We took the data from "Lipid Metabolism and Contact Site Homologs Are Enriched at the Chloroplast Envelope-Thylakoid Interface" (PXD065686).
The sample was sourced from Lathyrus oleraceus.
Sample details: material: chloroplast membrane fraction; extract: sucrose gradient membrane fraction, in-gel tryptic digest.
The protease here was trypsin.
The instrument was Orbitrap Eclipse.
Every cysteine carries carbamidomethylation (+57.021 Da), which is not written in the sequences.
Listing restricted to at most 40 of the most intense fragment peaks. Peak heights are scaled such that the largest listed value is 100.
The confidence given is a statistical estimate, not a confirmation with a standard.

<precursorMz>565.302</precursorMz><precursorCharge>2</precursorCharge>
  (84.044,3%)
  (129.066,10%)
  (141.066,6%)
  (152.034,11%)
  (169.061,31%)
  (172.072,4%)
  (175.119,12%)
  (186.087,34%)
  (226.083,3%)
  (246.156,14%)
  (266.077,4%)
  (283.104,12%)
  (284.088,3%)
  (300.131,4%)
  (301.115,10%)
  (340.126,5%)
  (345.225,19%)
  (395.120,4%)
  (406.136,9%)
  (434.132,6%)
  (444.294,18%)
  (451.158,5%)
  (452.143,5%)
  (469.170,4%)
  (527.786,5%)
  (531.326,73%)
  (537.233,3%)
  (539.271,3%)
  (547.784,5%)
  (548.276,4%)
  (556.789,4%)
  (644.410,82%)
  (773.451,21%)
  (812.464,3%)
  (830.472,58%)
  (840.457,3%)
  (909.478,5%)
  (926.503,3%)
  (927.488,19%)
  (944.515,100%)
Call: GQNGELSVVAR (99%)
PTMs: none | Molecular formula: C46H80N16O17 | Theoretical neutral mass: 1128.5887 Da | Matched intensity: 86% | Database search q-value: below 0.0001 | Source protein: Uncharacterized protein (KIW84_034204, A0A9D4Y2V5) | Taxon: Pisum sativum
Peak annotations:
* 175.119 = y1
* 246.156 = y2
* 345.225 = y3
* 444.294 = y4
* 531.326 = y5
* 644.410 = y6
* 773.451 = y7
* 830.472 = y8
* 944.515 = y9
* 186.087 = b2
* 300.131 = b3
* 812.464 = y8-H2O
* 926.503 = y9-H2O
* 927.488 = y9-NH3
* 527.786 = y10-H2O^2+
* 169.061 = b2-NH3
* 283.104 = b3-NH3
* 340.126 = b4-NH3
* 469.170 = b5-NH3
* 556.789 = parent-NH3^2+
* 172.072 = int(NG)
* 301.115 = int(NGE)
* 84.044 = immonium E-H2O